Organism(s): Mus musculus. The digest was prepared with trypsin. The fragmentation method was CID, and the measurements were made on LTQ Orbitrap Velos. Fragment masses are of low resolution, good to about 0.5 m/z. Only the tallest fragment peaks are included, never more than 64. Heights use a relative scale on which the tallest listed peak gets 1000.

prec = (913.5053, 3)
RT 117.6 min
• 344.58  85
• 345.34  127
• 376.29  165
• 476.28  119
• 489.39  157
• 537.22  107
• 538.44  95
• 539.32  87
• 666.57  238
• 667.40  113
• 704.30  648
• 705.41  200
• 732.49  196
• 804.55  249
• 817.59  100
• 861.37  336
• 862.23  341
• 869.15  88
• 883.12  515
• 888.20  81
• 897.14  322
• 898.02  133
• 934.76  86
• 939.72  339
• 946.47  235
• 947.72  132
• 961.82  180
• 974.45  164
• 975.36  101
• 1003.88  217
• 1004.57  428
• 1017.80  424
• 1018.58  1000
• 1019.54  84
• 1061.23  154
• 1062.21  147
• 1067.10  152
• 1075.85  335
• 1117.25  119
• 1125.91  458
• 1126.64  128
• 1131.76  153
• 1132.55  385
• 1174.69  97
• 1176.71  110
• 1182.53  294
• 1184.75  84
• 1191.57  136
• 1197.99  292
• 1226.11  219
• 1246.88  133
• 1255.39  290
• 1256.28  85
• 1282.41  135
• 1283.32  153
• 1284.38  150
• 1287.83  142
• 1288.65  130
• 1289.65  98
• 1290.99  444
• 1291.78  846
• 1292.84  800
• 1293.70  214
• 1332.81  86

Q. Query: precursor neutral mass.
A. In daltons, 2737.494, from (m/z − 1.00728) × 3.

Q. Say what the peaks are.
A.
y1	376.29
y2	489.39
y4	732.49
y5	861.37
y6	974.45
y7^2+	666.57
y9^2+	804.55
y11^2+	897.14
y12^2+	961.82
y13^2+	1018.58
y14^2+	1075.85
y15^2+	1132.55
y16^2+	1197.99
b1	345.34
b2	476.28
b5	817.59
b6	946.47
b11^2+	883.12
b12^2+	939.72
b13^2+	1003.88
b14^2+	1061.23
b15^2+	1125.91
b16^2+	1182.53
b4 or b10^2+	704.30
y6 isotope	975.36

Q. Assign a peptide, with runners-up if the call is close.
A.
1. (tmt)-DMIDLEANFEK(tmt)IENELK(tmt), 99%

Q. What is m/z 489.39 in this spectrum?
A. The peak at m/z 489.39 comes from y2, that is, the last 2 residues (LK), charge 1+.

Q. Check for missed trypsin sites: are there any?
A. No cut occurred after K11, so the count is 1.

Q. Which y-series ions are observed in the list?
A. y1, y2, y4, y5, y6, y7, y9, y11, y12, y13, y14, y15 and y16.